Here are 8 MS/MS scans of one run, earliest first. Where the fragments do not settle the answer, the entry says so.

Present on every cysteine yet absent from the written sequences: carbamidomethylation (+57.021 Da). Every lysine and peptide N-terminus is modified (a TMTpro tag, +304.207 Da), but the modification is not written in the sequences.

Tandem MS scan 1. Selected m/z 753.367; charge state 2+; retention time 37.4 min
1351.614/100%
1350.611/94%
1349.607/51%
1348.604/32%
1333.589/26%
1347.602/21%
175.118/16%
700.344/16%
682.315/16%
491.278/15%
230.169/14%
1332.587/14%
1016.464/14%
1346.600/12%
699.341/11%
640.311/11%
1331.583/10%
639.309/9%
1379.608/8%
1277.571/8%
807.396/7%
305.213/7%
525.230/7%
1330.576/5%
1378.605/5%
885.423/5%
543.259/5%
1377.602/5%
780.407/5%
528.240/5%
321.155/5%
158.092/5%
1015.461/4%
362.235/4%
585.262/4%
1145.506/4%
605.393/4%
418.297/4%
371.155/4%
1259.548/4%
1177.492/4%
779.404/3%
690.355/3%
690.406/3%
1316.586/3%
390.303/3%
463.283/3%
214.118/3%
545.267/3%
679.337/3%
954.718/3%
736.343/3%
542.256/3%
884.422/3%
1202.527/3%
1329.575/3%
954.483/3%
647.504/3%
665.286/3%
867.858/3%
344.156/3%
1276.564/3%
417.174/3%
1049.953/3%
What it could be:
1. GEMGQPGPSGER (high)
Modifications: only the fixed ones
Calculated monoisotopic mass: 1504.7265 Da
What each peak is:
  158.092 y1-NH3
  175.118 y1
  305.213 intact tag
  344.156 y3-NH3
  362.235 b1
  463.283 a2
  491.278 b2
  528.240 y5-NH3
  545.267 y5
  585.262 y6-NH3
  679.337 b4
  682.315 y7-NH3
  699.341 y7
  779.404 a5
  807.396 b5
  884.422 y9
  1015.461 y10

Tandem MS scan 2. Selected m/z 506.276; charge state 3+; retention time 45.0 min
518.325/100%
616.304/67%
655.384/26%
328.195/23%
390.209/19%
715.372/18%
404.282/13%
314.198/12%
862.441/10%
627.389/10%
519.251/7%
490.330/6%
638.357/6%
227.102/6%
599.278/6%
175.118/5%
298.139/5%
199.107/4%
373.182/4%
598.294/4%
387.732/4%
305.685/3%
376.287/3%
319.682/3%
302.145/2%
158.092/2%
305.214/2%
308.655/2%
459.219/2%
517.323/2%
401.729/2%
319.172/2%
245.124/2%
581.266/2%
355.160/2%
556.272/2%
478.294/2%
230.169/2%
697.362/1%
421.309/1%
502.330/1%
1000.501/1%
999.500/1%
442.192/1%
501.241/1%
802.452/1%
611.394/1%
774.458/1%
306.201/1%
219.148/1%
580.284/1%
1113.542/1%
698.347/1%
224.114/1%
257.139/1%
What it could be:
1. VNHFVPEAGSR (high)
Modifications: only the fixed ones
Calculated monoisotopic mass: 1515.8119 Da
What each peak is:
  158.092 y1-NH3
  175.118 y1
  199.107 internal-PE-CO
  227.102 internal-PE
  245.124 y2-NH3
  298.139 internal-PEA
  302.145 y3-NH3
  305.214 intact tag
  308.655 y6++
  319.172 y3
  319.682 b3-NH3++
  328.195 b3++
  355.160 internal-PEAG
  373.182 y4-NH3
  376.287 a1
  390.209 y4
  401.729 b4++
  404.282 b1
  442.192 internal-PEAGS
  490.330 a2
  501.241 y5-H2O
  518.325 b2
  519.251 y5
  598.294 y6-H2O
  599.278 y6-NH3
  616.304 y6
  627.389 a3
  638.357 b3-NH3
  655.384 b3
  697.362 y7-H2O
  698.347 y7-NH3
  715.372 y7
  774.458 a4
  802.452 b4
  862.441 y8
  999.500 y9
  1000.501 y9 M+1
  1113.542 y10

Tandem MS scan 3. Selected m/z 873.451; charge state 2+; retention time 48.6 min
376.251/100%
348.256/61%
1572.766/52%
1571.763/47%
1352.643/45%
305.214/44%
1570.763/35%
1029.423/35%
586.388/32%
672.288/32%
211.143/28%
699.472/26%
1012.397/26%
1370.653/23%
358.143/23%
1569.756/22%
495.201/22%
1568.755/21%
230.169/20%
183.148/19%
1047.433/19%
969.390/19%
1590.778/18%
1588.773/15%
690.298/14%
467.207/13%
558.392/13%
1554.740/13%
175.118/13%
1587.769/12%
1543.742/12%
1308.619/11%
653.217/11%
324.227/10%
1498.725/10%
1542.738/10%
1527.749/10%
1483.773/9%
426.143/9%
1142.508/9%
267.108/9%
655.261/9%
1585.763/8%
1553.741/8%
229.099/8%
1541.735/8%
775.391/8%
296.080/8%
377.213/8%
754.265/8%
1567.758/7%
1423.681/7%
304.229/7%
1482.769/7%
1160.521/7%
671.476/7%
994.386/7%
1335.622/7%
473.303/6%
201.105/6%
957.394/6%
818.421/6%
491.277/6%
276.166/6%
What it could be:
1. APLIPM[Oxidation]EHCTTR (medium)
2. APLIPMEH[Oxidation]CTTR (very low)
The peaks do not settle the modification site.
What each peak is (top candidate):
  175.118 y1
  276.166 y2
  305.214 intact tag
  324.227 internal-PLI
  348.256 a1
  376.251 b1
  377.213 y3
  473.303 b2
  558.392 a3
  586.388 b3
  671.476 a4
  699.472 b4
  1029.423 y8-H2O
  1047.433 y8
  1142.508 y9-H2O
  1160.521 y9
  1352.643 y11-H2O
  1370.653 y11

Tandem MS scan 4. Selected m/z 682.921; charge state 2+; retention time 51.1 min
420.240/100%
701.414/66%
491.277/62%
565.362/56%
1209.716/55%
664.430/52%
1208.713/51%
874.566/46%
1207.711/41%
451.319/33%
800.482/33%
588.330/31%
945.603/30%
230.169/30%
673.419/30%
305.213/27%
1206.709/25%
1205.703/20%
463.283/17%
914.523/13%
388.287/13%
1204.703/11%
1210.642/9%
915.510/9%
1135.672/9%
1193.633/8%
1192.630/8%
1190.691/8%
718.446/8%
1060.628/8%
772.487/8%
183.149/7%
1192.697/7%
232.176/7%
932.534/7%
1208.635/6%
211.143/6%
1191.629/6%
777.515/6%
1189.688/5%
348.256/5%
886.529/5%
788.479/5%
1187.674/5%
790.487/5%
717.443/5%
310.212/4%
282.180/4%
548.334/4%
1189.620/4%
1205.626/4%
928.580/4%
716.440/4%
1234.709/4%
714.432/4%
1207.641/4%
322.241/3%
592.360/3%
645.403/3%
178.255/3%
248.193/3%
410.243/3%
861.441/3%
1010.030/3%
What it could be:
1. DAPIVNK (high)
Modifications: only the fixed ones
Calculated monoisotopic mass: 1363.8320 Da
What each peak is:
  183.149 internal-PI-CO
  211.143 internal-PI
  282.180 internal-API
  305.213 intact tag
  310.212 internal-PIV
  420.240 b1
  451.319 y1
  463.283 a2
  491.277 b2
  548.334 y2-NH3
  565.362 y2
  588.330 b3
  664.430 y3
  673.419 a4
  701.414 b4
  772.487 a5
  777.515 y4
  800.482 b5
  874.566 y5
  886.529 a6
  914.523 b6
  928.580 y6-NH3
  945.603 y6

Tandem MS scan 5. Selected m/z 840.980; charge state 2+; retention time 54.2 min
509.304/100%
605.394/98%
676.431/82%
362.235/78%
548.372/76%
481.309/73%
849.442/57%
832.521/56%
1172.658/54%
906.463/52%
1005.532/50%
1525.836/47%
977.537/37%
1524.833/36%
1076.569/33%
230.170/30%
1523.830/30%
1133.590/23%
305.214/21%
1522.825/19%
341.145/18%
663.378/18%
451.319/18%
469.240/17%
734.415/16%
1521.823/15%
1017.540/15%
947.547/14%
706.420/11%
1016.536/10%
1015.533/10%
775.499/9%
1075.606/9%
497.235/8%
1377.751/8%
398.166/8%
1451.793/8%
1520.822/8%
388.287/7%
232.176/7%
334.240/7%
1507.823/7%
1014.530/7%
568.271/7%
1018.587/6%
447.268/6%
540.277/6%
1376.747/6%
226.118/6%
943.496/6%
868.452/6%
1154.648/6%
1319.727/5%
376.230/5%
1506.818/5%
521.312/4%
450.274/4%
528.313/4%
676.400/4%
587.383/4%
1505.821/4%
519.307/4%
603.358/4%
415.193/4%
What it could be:
1. GFPGADGVAGPK (high)
Modifications: only the fixed ones
Calculated monoisotopic mass: 1679.9492 Da
What each peak is:
  226.118 internal-PGA
  305.214 intact tag
  334.240 a1
  341.145 internal-PGAD
  362.235 b1
  398.166 internal-PGADG
  451.319 y1
  481.309 a2
  497.235 internal-PGADGV
  509.304 b2
  548.372 y2
  587.383 y3-H2O
  605.394 y3
  663.378 b4
  676.431 y4
  706.420 a5
  734.415 b5
  775.499 y5
  832.521 y6
  849.442 b6
  906.463 b7
  947.547 y7
  977.537 a8
  1005.532 b8
  1018.587 y8
  1075.606 y9
  1076.569 b9
  1133.590 b10
  1154.648 y10-H2O
  1172.658 y10
  1319.727 y11

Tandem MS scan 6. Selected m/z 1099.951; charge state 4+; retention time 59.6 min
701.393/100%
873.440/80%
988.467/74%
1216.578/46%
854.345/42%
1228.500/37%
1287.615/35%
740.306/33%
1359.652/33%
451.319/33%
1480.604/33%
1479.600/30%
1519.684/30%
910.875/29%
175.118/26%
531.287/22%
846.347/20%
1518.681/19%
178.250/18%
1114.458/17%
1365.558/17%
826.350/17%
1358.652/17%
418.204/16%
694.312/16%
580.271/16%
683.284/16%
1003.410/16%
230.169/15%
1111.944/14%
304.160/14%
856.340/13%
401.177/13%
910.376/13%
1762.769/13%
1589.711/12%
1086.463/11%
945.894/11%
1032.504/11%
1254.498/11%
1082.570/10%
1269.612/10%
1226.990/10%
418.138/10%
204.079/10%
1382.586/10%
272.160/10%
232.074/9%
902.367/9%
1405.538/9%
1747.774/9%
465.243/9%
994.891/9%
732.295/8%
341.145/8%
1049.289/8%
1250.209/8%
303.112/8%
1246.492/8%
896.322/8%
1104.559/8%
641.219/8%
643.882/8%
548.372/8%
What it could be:
1. CDNCPYNHNPDQADTDNNGEGDACAADIDGDGILNER (high)
Modifications: only the fixed ones
Calculated monoisotopic mass: 4395.7896 Da
What each peak is:
  175.118 y1
  204.079 internal-AC-CO
  232.074 internal-AC
  303.112 internal-ACA
  304.160 y2
  341.145 internal-PDQ
  401.177 y3-NH3
  418.138 internal-DACA
  418.204 y3
  465.243 b1
  531.287 y4
  580.271 b2
  683.284 b8++
  694.312 b3
  701.393 y6
  740.306 b9++
  826.350 a4
  846.347 b11++
  854.345 b4
  873.440 y8
  910.376 b12++
  945.894 b13++
  988.467 y9
  994.891 b14-NH3++
  1003.410 b14++
  1086.463 a6
  1114.458 b6
  1216.578 y11
  1228.500 b7
  1269.612 y12-H2O
  1287.615 y12
  1358.652 y13
  1365.558 b8
  1479.600 b9
  1480.604 b9 M+1
  1518.681 y14
  1519.684 y14 M+1
  1589.711 y15

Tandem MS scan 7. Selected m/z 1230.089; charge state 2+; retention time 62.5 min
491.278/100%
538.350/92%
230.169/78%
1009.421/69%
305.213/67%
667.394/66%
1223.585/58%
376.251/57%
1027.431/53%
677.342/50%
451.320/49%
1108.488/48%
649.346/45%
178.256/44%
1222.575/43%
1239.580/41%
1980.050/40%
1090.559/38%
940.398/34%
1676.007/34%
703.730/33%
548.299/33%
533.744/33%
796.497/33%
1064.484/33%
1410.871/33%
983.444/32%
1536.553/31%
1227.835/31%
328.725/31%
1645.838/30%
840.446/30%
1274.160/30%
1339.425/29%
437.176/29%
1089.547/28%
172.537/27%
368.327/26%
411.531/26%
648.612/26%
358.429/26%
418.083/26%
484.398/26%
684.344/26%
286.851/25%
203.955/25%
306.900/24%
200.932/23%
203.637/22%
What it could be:
1. ADGESCSVLM[Oxidation]MYQESK (medium)
2. ADGESCSVLMM[Oxidation]YQESK (very low)
The peaks do not settle the modification site.
What each peak is (top candidate):
  305.213 intact tag
  376.251 b1
  451.320 y1
  491.278 b2
  538.350 y2
  548.299 b3
  649.346 a4
  667.394 y3
  677.342 b4
  1089.547 y6
  1090.559 y6 M+1
  1223.585 b9

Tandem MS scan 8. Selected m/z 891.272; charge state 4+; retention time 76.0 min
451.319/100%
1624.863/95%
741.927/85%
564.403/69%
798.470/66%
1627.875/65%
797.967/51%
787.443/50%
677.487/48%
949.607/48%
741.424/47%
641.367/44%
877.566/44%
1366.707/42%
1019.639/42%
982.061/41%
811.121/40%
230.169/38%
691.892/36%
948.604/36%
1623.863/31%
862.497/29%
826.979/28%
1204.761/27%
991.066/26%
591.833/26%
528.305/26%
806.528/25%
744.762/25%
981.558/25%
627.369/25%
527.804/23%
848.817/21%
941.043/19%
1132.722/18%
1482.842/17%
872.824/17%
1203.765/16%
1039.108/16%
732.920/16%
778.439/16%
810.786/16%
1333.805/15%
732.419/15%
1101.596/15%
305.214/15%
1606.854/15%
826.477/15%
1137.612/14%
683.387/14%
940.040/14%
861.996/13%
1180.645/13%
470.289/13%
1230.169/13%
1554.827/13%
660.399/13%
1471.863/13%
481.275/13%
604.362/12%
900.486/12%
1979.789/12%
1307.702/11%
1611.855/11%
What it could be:
1. SKDDQVTVIGAGVTLHEALAAAELLK (high)
Modifications: only the fixed ones
Calculated monoisotopic mass: 3561.0599 Da
What each peak is:
  305.214 intact tag
  451.319 y1
  470.289 b3++
  527.804 b4++
  528.305 b4++ M+1
  564.403 y2
  591.833 b5++
  641.367 b6++
  677.487 y3
  691.892 b7++
  732.419 b8-H2O++
  732.920 b8-H2O++ M+1
  741.424 b8++
  741.927 b8++ M+1
  797.967 b9++
  798.470 b9++ M+1
  806.528 y4
  810.786 b18+++
  811.121 b18+++ M+1
  826.477 b10++
  826.979 b10++ M+1
  861.996 b11++
  877.566 y5
  940.040 b13++
  948.604 y6
  981.558 b14-H2O++
  982.061 b14-H2O++ M+1
  1019.639 y7
  1132.722 y8
  1203.765 y9

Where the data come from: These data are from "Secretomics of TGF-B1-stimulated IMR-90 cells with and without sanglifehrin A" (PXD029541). Origin (species): Homo sapiens. The study asks whether the natural product sanglifehrin A, which targets the collagen chaperone cyclophilin B, reduces collagen secretion by activated myofibroblasts. The secreted proteins of TGF-beta1-stimulated IMR-90 lung fibroblasts, with and without sanglifehrin A, were profiled by TMT-labelled quantitative proteomics. Each run holds a fraction of one multiplexed pool. Recorded for this sample: strain: IMR-90; material: lung fibroblast culture supernatant (secretome); method: TMT multiplexed, Orbitrap Fusion Lumos; extract: tryptic peptides. Digestion protease: trypsin.